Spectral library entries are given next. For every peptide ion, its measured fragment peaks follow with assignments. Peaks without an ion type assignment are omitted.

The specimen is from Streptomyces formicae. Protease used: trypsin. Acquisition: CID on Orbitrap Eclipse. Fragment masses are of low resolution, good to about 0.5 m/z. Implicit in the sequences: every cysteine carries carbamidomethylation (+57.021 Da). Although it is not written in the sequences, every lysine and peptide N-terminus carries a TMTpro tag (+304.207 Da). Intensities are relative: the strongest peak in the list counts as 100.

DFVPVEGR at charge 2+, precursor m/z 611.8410
mz = 232.08; ab = 47; ion = y2 / mz = 361.11; ab = 2; ion = y3 / mz = 420.21; ab = 60; ion = b1 / mz = 421.23; ab = 2; ion = b1 13C /
mz = 540.24; ab = 12; ion = y5-NH3 / mz = 557.31; ab = 35; ion = y5 / mz = 567.30; ab = 19; ion = b2 / mz = 602.91; ab = 24; ion = precursor-H2O^2 /
mz = 656.48; ab = 5; ion = y6 / mz = 666.39; ab = 74; ion = b3 / mz = 667.25; ab = 3; ion = b3 13C / mz = 803.42; ab = 78; ion = y7 /
mz = 804.35; ab = 7; ion = y7 13C / mz = 834.54; ab = 3; ion = a5 / mz = 862.54; ab = 22; ion = b5 / mz = 963.55; ab = 4; ion = a6 /
mz = 991.50; ab = 100; ion = b6 / mz = 1048.56; ab = 11; ion = b7
Confidence: 99%

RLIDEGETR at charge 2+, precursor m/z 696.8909
mz = 276.19; ab = 25; ion = y2 / mz = 461.37; ab = 5; ion = b1 / mz = 462.17; ab = 12; ion = y4 / mz = 573.26; ab = 8; ion = y5-H2O /
mz = 591.29; ab = 84; ion = y5 / mz = 592.13; ab = 4; ion = y5 13C / mz = 687.84; ab = 37; ion = precursor-H2O^2 / mz = 785.50; ab = 3; ion = b4-NH3 /
mz = 802.52; ab = 100; ion = b4 / mz = 803.50; ab = 11; ion = b4 13C / mz = 819.36; ab = 12; ion = y7 / mz = 931.51; ab = 12; ion = b5 /
mz = 1100.55; ab = 4; ion = b7-NH3 / mz = 1117.58; ab = 52; ion = b7 / mz = 1218.62; ab = 11; ion = b8
Confidence: 99%